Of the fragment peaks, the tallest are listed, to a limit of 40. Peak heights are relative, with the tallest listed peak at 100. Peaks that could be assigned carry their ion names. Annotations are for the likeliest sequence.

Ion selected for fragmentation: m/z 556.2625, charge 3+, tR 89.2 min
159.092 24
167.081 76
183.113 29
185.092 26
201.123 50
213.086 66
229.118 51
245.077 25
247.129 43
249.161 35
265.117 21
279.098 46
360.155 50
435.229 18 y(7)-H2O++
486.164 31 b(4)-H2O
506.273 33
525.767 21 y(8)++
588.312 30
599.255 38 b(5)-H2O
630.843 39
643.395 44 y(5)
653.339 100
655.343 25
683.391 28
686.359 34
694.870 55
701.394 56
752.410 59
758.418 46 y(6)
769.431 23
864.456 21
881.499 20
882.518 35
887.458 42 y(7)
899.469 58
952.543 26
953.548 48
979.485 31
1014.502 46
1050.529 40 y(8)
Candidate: QMEDLYEDFHIVK (good, 90%)
Calculated mass: 1665.7709 Da | Intensity explained: 18% | Cleavage: one end was not made by the enzyme | Order not fixed by the main ion series: Q1-L5, F9-K13

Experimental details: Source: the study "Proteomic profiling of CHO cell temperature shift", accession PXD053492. The material is from Cricetulus griseus. Experimental condition: strain: CHO-K1 (monoclonal antibody producing); material: cells; medium: SFM-II; treatment: 37 °C (no shift). Cleavage enzyme: trypsin. Spectra from Orbitrap Eclipse, fragmentation method HCD.